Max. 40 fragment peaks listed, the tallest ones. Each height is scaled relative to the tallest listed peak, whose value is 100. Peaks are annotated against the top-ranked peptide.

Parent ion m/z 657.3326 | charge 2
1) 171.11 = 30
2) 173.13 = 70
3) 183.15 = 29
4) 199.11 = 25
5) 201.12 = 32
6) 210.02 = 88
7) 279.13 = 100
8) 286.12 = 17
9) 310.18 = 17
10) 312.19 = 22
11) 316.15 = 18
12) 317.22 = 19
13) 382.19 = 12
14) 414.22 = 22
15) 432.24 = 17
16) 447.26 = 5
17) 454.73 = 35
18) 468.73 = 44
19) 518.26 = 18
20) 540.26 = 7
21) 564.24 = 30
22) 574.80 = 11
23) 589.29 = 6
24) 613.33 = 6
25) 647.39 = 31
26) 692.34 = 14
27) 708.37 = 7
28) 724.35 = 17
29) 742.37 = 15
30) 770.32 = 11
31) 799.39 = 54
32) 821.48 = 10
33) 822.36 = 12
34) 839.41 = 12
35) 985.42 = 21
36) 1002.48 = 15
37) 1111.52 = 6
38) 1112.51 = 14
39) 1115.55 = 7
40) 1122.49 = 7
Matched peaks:
279.13 y2
564.24 y5
692.34 y6
839.41 y7
1002.48 y8
1115.55 y9
199.11 b2
312.19 b3
518.26 b9^2+
171.11 a2
286.12 internal PGM
Top candidate: TPLYFKPGMPY [very strong, 99%]
PTMs: none | Elemental formula: C65H92N12O15S | Calculated mass: 1312.6526 Da | Bond coverage: 6 of 10 | Observed mass: 1312.651 Da | Termini: one end was not made by the enzyme | Order taken from the database: T1-P2, P7-M9, P10-Y11

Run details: This sample is of Salmo salar origin. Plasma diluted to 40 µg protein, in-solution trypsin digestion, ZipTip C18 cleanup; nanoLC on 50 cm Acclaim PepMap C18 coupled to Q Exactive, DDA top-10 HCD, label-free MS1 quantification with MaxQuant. The digesting enzyme was trypsin. The spectra were recorded on Q Exactive.